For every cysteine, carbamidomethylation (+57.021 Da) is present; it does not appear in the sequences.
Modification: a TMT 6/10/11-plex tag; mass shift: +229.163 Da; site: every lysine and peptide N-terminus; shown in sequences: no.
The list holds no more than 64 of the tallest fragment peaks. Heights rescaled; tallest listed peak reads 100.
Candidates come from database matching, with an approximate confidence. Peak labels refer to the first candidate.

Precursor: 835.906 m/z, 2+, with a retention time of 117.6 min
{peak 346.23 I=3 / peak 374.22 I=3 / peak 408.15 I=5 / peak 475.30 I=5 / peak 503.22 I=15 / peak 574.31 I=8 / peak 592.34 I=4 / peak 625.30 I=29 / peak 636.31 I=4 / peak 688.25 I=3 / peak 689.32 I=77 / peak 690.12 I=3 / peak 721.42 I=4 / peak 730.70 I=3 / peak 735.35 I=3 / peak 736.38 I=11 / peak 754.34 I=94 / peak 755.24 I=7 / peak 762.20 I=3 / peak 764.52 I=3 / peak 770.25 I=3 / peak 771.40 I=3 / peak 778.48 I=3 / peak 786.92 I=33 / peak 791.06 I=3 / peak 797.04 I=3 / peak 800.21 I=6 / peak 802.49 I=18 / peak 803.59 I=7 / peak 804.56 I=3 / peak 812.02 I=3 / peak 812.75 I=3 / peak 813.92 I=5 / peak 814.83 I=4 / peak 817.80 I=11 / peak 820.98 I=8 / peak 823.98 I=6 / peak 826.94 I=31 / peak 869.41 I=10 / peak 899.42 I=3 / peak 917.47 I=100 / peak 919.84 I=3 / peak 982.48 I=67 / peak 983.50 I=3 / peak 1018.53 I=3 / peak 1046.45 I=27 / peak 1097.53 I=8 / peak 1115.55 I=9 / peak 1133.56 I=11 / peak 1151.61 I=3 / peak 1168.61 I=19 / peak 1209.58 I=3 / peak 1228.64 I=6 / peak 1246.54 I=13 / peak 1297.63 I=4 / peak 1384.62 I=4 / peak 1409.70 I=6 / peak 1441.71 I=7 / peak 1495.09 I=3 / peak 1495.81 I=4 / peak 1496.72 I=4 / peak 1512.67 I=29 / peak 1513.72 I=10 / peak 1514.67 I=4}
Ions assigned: y5 at 625.30; y6 +E at 754.34; y7 +D at 869.41; y8 +I at 982.48; y9 +D at 1097.53; y10 +A at 1168.61; y11 +E at 1297.63; y12 +S at 1384.62; b2 +GS at 374.22; b3 +E at 503.22; b4 +A at 574.31; b5 +D at 689.32; b6 +I at 802.49; b7 +D at 917.47; b8 +E at 1046.45; b9 +S at 1133.56; b10 +L at 1246.54; b11 +Y at 1409.70; b12 +S at 1496.72; y3-17 at 408.15; y6-18 at 736.38; y10-17 at 1151.61; b7-18 at 899.42; b9-18 at 1115.55; b10-18 at 1228.64; a2 at 346.23; a3 at 475.30; a8 at 1018.53; precursor-18^2 at 826.94; y6 M+1 at 755.24; b6 M+1 at 803.59; y8 M+1 at 983.50
Sequence: GSEADIDESLYSR (very strong)
Modifications: only the fixed ones | Chemical formula: C67[13C]4H112N17[15N]O28 | Theoretical neutral mass: 1669.7998 Da | Bonds covered: 12 of 12 | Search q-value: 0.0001 | Source protein: Ubiquitin-like modifier-activating enzyme 1 (Uba1, Q5U300) | Protein positions: 45-57 | Measured neutral mass: 1669.797 Da | Stretches of unproven order: none

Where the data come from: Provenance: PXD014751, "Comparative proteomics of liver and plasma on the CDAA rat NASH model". The biological source of the sample is Rattus norvegicus. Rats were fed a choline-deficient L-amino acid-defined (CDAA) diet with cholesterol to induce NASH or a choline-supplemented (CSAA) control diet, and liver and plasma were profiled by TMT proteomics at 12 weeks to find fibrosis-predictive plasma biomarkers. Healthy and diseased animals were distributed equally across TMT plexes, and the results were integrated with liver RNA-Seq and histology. Sample details: strain: Han Wistar (RjHan:WI); time: 12 weeks on diet; diet: CDAA and CSAA animals mixed in one TMT plex. Peptides were produced with trypsin as the protease. Tandem mass spectra were obtained on Orbitrap Fusion Lumos by means of CID fragmentation. Low-resolution MS/MS; allow 0.5 m/z on fragment masses.